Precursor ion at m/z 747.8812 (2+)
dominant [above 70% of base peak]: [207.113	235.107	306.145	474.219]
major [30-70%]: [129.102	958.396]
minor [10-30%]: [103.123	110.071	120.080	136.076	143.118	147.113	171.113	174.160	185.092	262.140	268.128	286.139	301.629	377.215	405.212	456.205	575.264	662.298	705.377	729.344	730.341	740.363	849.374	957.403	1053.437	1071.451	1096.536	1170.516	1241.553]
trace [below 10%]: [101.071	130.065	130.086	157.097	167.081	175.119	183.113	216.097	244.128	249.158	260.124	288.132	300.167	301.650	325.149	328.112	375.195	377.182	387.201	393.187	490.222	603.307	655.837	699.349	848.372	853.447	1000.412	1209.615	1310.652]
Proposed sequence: PSTLNELHLDNNK 99%
Modifications: none; Calculated mass: 1493.7474 Da; Mass error: +0.3 ppm; From protein: Biglycan (bgn, Q9IB75); Cleavage: one end was not made by the enzyme; Residues whose order the peaks leave open: N5-E6
Fragment matches: 110.071 immonium H, 129.102 y1-H2O, 130.086 y1-NH3, 147.113 y1, 157.097 a2, 167.081 b2-H2O, 185.092 b2, 244.128 y2-NH3, 268.128 b3-H2O, 286.139 b3, 375.195 y3, 490.222 y4, 603.307 y5, 655.837 y11^2+, 699.349 y12^2+, 740.363 y6, 853.447 y7, 1096.536 y9, 1209.615 y10, 1310.652 y11

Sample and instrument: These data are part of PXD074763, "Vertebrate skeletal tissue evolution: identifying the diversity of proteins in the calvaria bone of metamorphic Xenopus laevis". The sample was sourced from Xenopus laevis. Experimental condition: material: calvaria bone (frontoparietal); time: stage NF60 (metamorphic tadpole). For digestion, trypsin was used. These spectra were measured on Q Exactive HF-X. Processing: isotope clusters collapsed and converted to charge 1; other peaks left as measured.